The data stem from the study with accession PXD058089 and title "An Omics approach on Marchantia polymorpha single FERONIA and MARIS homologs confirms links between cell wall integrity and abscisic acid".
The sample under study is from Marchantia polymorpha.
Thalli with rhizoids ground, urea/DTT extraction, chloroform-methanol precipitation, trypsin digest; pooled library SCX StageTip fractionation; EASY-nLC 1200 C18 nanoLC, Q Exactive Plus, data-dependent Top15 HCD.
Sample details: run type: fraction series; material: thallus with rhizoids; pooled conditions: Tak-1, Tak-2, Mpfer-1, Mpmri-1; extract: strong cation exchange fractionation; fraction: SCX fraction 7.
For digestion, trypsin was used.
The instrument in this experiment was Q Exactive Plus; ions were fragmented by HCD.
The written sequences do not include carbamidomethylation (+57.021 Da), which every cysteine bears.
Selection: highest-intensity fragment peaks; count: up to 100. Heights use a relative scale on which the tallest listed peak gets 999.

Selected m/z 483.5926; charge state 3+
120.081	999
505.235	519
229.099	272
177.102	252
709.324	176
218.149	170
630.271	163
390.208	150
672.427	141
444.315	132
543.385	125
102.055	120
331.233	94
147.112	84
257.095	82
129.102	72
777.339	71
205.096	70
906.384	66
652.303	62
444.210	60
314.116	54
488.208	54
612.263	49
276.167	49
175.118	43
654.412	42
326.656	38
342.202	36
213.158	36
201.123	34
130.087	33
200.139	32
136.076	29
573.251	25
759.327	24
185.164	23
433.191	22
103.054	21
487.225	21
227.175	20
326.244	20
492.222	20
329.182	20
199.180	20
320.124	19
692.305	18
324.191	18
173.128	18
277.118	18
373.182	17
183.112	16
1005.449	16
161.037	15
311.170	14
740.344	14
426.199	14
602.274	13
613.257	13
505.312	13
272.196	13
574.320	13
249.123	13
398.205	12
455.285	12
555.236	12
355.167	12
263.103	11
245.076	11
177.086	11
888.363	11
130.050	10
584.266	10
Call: KAEDEGFEVLIAK (firm, 99%)
Elemental formula: C65H105N15O22
Monoisotopic mass: 1447.7559 Da
Precursor error: +0.1 ppm
Bonds covered: 11 of 12
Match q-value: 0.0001
Stretches of unproven order: K1-A2
Matched peaks: imm. F (120.081) | int. GF-CO (177.102) | y2 (218.149) | b6 (630.271) | y6 (672.427) | y4 (444.315) | y5 (543.385) | imm. E (102.055) | y3 (331.233) | y1 (147.112) | y1-H2O (129.102) | b7 (777.339) | int. GF (205.096) | b8 (906.384) | b4 (444.210) | b6-H2O (612.263) | y6-H2O (654.412) | int. EVL (342.202) | int. VL (213.158) | y2-NH3 (201.123) | y1-NH3 (130.087) | b2 (200.139) | b5 (573.251) | b7-H2O (759.327) | int. VL-CO (185.164) | int. LI (227.175) | int. VLI (326.244) | b3 (329.182) | int. LI-CO (199.180) | int. EVL-H2O (324.191) | int. FE (277.118) | b2-NH3 (183.112) | b9 (1005.449) | b3-H2O (311.170) | b4-H2O (426.199) | a6 (602.274) | y5^2+ (272.196) | int. FE-CO (249.123) | int. EVLI (455.285) | b5-H2O (555.236) | int. ED (245.076) | b8-H2O (888.363)